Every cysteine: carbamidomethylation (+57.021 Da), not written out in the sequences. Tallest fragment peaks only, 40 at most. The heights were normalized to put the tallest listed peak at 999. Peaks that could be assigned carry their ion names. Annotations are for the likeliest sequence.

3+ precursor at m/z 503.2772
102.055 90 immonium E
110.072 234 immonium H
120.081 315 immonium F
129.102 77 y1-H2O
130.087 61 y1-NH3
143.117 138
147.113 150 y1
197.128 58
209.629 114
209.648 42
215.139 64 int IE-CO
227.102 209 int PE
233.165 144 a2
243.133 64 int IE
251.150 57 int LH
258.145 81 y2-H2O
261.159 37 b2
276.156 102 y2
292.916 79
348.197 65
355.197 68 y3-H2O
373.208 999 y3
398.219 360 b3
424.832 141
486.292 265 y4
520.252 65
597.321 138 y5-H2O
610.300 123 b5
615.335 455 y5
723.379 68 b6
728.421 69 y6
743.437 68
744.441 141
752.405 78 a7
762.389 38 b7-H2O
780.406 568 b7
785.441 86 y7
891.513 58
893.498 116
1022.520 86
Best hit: FLHPDLGIELPEK
Confidence: firm, 99%
Close rivals: nothing close
PTMs: none
Molecular formula: C71H110N16O20
Calculated monoisotopic mass: 1506.8082 Da
Share of listed intensity explained: 81%
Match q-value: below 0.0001

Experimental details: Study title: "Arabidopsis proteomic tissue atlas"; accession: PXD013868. organism=Arabidopsis thaliana. Atlas of the proteome and phosphoproteome of 30 tissues of Arabidopsis thaliana Col-0, with protein complex profiling by size-exclusion chromatography in leaf, flower and root, and a seed protein chase experiment with cycloheximide or MG132 over 8 to 24 h. Each sample was deeply fractionated offline, so runs are fractions of samples. Tissues homogenized, trypsin digested; full proteome fractionated by hydrophilic strong anion exchange (24 fractions), phosphopeptides IMAC-enriched and basic RP fractionated; native SEC (Superose 6, 80 fractions); DDA on Q Exactive HF. The sample: strain: Columbia-0; genotype: wild type. The sample was digested using trypsin. Tandem mass spectra were obtained on Q Exactive HF by means of HCD fragmentation.